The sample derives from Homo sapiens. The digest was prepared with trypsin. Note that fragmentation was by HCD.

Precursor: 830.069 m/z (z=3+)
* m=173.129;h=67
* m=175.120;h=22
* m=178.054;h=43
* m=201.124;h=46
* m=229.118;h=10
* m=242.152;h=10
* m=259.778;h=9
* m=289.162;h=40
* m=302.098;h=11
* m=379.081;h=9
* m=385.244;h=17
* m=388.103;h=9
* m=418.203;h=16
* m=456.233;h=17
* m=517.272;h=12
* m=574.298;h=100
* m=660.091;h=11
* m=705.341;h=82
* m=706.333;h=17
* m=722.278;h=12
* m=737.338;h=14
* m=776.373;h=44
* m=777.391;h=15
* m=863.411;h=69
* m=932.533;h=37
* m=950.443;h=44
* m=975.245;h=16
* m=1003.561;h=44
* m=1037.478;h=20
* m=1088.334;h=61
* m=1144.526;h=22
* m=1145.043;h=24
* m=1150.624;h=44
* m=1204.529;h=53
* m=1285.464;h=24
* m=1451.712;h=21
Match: TVLAIRYDAFGEDSSSAMGVENR
Posterior probability: 0.99
PTMs: none | Bonds covered: 15 of 22 | Protein: Nucleolar protein 58 (NOP58, Q9Y2X3) | Observed mass: 2487.185 Da | Order not fixed by the main ion series: T1-V2, L3-A4, I5-D8, G11-D13
Peak assignments: 175.120 -> y1 +R; 289.162 -> y2 +N; 418.203 -> y3 +E; 517.272 -> y4 +V; 574.298 -> y5 +G; 705.341 -> y6 +M; 776.373 -> y7 +A; 863.411 -> y8 +S; 950.443 -> y9 +S; 1037.478 -> y10 +S; 1144.526 -> y21++; 201.124 -> b2 +TV; 385.244 -> b4 +LA; 932.533 -> b8; 1003.561 -> b9 +A; 1150.624 -> b10 +F; 1451.712 -> b13 +GED; 173.129 -> a2; 229.118 -> internal-VE; 302.098 -> internal-GED